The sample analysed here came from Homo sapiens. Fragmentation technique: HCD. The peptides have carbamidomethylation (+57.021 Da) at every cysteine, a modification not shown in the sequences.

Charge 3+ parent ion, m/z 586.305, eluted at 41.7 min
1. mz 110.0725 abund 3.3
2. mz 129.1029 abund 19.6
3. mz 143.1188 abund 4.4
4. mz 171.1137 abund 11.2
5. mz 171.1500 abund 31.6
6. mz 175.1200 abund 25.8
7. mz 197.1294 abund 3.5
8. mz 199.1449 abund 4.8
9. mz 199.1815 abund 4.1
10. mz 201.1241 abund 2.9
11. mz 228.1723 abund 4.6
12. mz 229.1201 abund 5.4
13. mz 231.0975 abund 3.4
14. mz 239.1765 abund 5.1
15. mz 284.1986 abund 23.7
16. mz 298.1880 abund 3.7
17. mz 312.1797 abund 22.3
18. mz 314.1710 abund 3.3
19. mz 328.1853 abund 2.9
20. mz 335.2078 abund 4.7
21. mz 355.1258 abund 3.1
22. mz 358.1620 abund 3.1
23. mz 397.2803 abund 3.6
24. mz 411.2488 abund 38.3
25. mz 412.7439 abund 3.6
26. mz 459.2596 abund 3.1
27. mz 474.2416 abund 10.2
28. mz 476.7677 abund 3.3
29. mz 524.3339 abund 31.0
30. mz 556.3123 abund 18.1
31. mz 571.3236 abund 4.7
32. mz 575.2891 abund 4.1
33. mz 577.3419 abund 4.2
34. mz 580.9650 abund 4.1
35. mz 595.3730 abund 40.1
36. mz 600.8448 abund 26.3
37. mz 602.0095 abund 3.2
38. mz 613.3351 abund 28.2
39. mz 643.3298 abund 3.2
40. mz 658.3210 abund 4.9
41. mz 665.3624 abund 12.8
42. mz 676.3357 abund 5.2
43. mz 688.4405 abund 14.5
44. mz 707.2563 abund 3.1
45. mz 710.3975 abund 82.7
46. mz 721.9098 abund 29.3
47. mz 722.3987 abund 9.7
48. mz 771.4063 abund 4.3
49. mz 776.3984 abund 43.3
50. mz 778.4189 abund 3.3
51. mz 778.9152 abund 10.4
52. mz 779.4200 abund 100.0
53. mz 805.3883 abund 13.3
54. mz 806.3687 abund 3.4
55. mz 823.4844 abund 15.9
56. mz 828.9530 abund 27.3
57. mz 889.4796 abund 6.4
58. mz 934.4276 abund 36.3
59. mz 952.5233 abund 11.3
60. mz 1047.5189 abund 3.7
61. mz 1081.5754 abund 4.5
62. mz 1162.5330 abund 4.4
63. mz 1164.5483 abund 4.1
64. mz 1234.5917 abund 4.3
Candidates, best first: {"KVDMTTEEIDALVHR": 0.99}
Modified residues: none | Monoisotopic mass: 1755.8825 Da | Intensity explained: 46% | Bond coverage: 12 of 14 | Organism: Homo sapiens | Order not shown by the fragments: K1-V2, D3-M4
Peaks accounted for: 110.0725 -> imm(H), 175.1200 -> y1, 201.1241 -> int ID-28, 228.1723 -> b2, 229.1201 -> int ID, 231.0975 -> int TE, 284.1986 -> int ALV, 298.1880 -> y5(2+), 312.1797 -> y2, 358.1620 -> int EID, 411.2488 -> y3, 474.2416 -> b4, 476.7677 -> y8(2+), 524.3339 -> y4, 575.2891 -> b5, 595.3730 -> y5, 658.3210 -> b6-18, 676.3357 -> b6, 710.3975 -> y6, 805.3883 -> b7, 823.4844 -> y7, 934.4276 -> b8, 952.5233 -> y8, 1047.5189 -> b9, 1081.5754 -> y9, 1162.5330 -> b10